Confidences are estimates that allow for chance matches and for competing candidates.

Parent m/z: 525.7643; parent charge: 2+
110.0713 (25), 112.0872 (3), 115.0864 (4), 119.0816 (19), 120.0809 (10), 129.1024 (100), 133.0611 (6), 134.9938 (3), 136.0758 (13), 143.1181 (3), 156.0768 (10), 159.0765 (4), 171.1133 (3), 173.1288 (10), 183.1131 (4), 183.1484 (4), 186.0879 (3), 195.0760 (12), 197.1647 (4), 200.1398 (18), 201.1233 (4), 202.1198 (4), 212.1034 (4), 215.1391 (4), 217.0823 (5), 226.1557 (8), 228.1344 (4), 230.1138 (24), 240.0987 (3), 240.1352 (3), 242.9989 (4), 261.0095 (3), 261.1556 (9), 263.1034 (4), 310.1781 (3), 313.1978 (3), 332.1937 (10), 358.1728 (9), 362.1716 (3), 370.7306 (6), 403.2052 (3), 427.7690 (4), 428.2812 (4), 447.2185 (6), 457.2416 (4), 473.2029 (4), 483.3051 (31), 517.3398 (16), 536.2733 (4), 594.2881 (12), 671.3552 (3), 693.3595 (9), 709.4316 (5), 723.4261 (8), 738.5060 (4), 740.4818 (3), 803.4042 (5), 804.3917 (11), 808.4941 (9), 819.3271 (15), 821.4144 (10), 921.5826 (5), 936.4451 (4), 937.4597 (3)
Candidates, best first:
1. TQQVFDAKN, almost certain, 99%
Backbone bonds with an ion: 7 of 8
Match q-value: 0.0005
From protein: Tubulin beta chain (TUBB, P07437)
Species: Homo sapiens
Precursor neutral mass: 1049.514 Da
Stretches of unproven order: T1-Q2
Peak assignments: [(120.08, "imm F"), (133.06, "y1"), (202.12, "a2"), (212.10, "b2-H2O"), (230.11, "b2"), (261.16, "y2"), (332.19, "y3"), (358.17, "b3"), (362.17, "internal VFD"), (447.22, "y4"), (457.24, "b4"), (594.29, "y5"), (693.36, "y6"), (803.40, "y7-H2O"), (804.39, "y7-NH3"), (821.41, "y7")]

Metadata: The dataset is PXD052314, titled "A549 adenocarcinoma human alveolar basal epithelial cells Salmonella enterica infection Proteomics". The study's record names Escherichia coli and Homo sapiens. The sample: strain: A549; material: cells. The analysis was done without digesting the sample with a protease. The measurements used Orbitrap Exploris 480 as the mass spectrometer and HCD for fragmentation.